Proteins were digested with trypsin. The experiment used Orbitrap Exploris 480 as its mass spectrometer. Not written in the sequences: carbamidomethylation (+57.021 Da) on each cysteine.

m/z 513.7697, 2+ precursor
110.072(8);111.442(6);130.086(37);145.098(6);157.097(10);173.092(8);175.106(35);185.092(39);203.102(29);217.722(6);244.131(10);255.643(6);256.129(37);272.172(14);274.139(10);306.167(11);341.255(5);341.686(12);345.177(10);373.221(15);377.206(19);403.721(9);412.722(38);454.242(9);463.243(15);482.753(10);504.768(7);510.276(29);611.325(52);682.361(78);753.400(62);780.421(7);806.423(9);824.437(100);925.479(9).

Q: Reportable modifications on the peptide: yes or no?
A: No, there is none to report.

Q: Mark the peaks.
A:
y2 +PR: 272.172
y3 +T: 373.221
y4 +H: 510.276
y5 +T: 611.325
y5++: 306.167
y6 +A: 682.361
y6++: 341.686
y7 +A: 753.400
y7++: 377.206
y8 +A: 824.437
y8++: 412.722
y9 +T: 925.479
y9++: 463.243
b2 +TT: 203.102
b3 +A: 274.139
b4 +A: 345.177
y8-H2O: 806.423
y8-H2O++: 403.721
y9-H2O++: 454.242
b2-H2O: 185.092
b3-H2O: 256.129
a2: 175.106
precursor-H2O++: 504.768
internal TA-CO: 145.098
internal TA: 173.092
internal TAA: 244.131
immonium H: 110.072

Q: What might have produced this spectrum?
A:
- TTAAATHTPR | 99%